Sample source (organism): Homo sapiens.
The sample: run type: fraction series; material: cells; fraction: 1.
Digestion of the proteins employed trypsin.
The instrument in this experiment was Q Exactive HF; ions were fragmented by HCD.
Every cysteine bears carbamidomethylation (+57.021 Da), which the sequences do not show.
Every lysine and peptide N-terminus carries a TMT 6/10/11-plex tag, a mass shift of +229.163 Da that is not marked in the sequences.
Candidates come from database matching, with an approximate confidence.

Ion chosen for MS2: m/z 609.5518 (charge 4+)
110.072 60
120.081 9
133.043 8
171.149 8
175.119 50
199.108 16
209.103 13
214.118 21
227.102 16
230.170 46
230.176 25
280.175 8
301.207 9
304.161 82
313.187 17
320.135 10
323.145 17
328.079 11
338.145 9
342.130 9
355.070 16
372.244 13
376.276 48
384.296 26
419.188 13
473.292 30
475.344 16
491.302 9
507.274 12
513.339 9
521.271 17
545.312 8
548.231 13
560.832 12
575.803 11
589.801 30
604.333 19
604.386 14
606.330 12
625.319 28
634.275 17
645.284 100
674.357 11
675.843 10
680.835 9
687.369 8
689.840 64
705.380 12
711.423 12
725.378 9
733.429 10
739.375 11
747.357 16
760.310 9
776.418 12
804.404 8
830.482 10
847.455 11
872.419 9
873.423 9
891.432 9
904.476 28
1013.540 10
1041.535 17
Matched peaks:
175.119,y1 +R
304.161,y2 +E
419.188,y3 +D
548.231,y4 +E
645.284,y5 +P
323.145,y5++
760.310,y6 +D
301.207,b1 +A
372.244,b2 +A
473.292,b3 +T
604.333,b4 +M
705.380,b5 +T
776.418,b6 +A
847.455,b7 +A
904.476,b8 +G
1041.535,b9 +H
521.271,b9++
589.801,b10++ +H
625.319,b11++ +A
689.840,b12++ +E
739.375,b13++ +V
687.369,b5-H2O
680.835,b12-H2O++
1013.540,a9
199.108,int(PE-CO)
209.103,int(HA)
227.102,int(PE)
320.135,int(HAE-H2O)
338.145,int(HAE)
342.130,int(DPE)
110.072,H immonium
230.170,whole tag
Leading candidate: AATMTAAGHHAEVVVDPEDER 0.99
Modified residues: only the fixed ones | Calculated mass: 2434.1750 Da | Error: +1.3 ppm | Matched intensity: 65% | Bonds covered: 19 of 20 | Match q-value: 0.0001 | Protein: Bystin (BYSL, Q13895) | Protein's organism: Homo sapiens | Stretches of unproven order: none